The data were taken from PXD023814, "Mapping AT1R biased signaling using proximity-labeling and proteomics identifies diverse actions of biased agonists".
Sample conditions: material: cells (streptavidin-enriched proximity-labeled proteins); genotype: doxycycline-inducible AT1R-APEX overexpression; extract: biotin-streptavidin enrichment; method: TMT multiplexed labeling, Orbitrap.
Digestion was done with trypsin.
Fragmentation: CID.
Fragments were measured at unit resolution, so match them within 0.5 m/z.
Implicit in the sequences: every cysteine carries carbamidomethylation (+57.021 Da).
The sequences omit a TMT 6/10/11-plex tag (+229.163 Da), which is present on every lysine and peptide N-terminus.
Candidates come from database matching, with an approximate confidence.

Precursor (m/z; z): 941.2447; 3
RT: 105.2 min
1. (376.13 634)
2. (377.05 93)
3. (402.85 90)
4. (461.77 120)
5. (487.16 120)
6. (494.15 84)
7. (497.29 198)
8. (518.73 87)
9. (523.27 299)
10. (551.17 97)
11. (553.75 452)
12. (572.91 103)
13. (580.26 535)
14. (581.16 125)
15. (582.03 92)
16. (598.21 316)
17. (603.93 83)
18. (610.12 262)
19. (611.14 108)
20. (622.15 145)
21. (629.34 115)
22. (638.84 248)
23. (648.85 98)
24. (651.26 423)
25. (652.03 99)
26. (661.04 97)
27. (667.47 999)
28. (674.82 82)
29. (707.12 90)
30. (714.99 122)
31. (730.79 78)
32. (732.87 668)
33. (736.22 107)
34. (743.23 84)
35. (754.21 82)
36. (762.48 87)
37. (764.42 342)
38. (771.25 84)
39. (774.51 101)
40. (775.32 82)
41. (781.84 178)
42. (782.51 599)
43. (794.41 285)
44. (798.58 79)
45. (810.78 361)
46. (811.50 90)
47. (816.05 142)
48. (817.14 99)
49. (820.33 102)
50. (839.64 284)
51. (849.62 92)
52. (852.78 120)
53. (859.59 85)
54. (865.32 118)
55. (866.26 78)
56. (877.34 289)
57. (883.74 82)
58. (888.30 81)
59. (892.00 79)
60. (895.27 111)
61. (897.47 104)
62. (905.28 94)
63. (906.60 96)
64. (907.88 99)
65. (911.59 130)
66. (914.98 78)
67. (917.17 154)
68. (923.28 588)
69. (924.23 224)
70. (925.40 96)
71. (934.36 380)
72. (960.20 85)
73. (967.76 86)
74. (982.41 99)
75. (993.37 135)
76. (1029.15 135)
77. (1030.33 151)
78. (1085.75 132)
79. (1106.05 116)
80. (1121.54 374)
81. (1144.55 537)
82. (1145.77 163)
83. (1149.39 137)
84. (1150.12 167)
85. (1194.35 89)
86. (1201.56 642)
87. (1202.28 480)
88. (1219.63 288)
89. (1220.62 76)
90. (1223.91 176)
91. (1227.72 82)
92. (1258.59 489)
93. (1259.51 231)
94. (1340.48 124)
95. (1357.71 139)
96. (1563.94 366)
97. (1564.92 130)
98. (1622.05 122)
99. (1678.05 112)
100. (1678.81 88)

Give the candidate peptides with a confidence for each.
LAALPVAGALIGGMVGGPIGLLAGFK
Posterior probability: 0.99

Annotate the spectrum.
b13++ = 667.47 | b14++ = 732.87 | y10 = 1201.56 | y1 = 376.13 | b15++ = 782.51 | y9 = 1144.55 | y3 = 580.26 | y11 = 1258.59 | b10++ = 553.75 | y4 = 651.26 | y7 = 934.36 | b23++ = 1121.54 | b15 = 1563.94 | b16++ = 810.78 | y5 = 764.42 | b4 = 598.21 | y2 = 523.27 | y6 = 877.34 | b11 = 1219.63 | b6 = 794.41 | b17++ = 839.64 | y11 isotope = 1259.51 | b24++ = 1150.12 | y12 = 1357.71 | b15 isotope = 1564.92 | y3 isotope = 581.16 | y9++ = 572.91 | y1 isotope = 377.05 | y17++ = 914.98 | b11 isotope = 1220.62

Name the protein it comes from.
Syntaxin-17 (STX17, P56962), residues 229 to 254.

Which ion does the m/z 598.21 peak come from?
m/z 598.21 = b4; the first 4 residues (LAAL), charge 1+.